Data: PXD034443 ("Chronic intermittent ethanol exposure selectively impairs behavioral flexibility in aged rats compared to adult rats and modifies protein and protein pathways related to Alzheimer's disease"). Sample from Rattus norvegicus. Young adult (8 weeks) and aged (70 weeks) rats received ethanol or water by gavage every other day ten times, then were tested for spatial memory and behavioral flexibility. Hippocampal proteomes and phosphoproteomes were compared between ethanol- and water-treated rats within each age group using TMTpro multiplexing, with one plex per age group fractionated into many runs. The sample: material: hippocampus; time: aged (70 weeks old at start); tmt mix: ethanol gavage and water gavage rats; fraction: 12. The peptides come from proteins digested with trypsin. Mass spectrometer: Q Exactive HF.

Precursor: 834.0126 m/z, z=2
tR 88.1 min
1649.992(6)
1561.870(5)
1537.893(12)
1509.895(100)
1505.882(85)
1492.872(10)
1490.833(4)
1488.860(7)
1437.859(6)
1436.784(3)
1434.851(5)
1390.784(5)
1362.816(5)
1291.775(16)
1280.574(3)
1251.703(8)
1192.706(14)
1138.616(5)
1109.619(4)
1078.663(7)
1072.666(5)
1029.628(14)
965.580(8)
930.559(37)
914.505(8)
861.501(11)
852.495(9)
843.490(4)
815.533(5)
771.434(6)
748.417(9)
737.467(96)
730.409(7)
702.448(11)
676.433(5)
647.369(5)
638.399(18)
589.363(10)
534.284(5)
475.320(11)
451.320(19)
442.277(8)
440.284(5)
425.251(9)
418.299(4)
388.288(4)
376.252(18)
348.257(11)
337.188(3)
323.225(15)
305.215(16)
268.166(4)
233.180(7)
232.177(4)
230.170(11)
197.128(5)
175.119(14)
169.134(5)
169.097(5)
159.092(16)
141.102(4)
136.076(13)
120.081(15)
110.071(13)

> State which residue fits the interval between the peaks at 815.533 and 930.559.
The step is 115.026; aspartate (D) has residue mass 115.027 and matches it.

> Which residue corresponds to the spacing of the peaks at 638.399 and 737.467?
Spacing 99.068 -> valine (V), residue mass 99.068.

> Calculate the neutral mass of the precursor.
1666.011 Da. Working: subtract the proton mass 1.00728 from the m/z, then multiply by 2.

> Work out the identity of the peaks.
y1 at 175.119, PVA internal at 268.166, intact tag at 305.215, a1 at 348.257, b1 at 376.252, y4-NH3 at 425.251, VNLL internal at 440.284, y4 at 442.277, b2 at 475.320, b3 at 589.363, y6 at 638.399, b4 at 702.448, y7 at 737.467, b5 at 815.533, y8 at 852.495, b6 at 930.559, y9 at 965.580, b7 at 1029.628, y10 at 1078.663, y11 at 1192.706, y12 at 1291.775

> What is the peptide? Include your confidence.
[TMTpro]-AVNLLDVPVPVAR (near certain, 99%)

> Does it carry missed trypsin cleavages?
No, none.